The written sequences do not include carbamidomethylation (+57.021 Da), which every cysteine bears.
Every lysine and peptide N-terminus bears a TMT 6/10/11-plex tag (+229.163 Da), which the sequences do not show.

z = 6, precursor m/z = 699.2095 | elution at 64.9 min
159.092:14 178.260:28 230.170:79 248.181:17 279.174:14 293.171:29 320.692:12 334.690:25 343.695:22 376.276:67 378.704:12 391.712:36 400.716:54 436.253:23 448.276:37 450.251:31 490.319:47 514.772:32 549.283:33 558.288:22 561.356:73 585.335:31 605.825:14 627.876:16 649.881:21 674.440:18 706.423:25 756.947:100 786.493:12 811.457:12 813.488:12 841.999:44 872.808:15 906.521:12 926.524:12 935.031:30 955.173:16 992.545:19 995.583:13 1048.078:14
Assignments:
mz,ion
376.28,y1 +K
490.32,y2 +N
561.36,y3 +A
674.44,y4 +L
995.58,y7 +PSH
649.88,y9(2+) +FR
706.42,y10(2+) +L
756.95,y11(2+) +T
813.49,y12(2+) +I
842.00,y13(2+) +G
906.52,y14(2+) +E
935.03,y15(2+) +G
992.55,y16(2+) +N[Deamidated]
955.17,y21(3+)
448.28,b2 +FA
585.34,b3 +H
293.17,b3(2+)
343.70,b4(2+) +T
400.72,b5(2+) +N
450.25,b6(2+) +V
514.77,b7(2+) +E
558.29,b8(2+) +S
926.52,y15-NH3(2+)
334.69,b4-H2O(2+)
391.71,b5-H2O(2+)
549.28,b8-H2O(2+)
605.83,b9-H2O(2+)
230.17,intact tag
Rank 1: FAHTNVESLVKEYDDN[Deamidated]GEGITLFRPSHLANK, very strong, 98%
Molecular formula: C179[13C]12H296N45[15N]3O57
Monoisotopic mass: 4189.2053 Da
Precursor mass error: +1.9 ppm
Matched intensity: 83%
Backbone bonds with an ion: 21 of 30
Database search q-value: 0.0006
Neutral mass: 4189.213 Da

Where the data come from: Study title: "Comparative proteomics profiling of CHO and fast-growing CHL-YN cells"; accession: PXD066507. Taxon: Cricetulus griseus. Sample details: tmt channels: CHO-K1-IgG cells, CHL-YN-IgG cells, lung tissue (triplicates); fraction: 12. The digesting enzyme was trypsin. The measurements used Orbitrap Fusion Lumos as the mass spectrometer and HCD for fragmentation.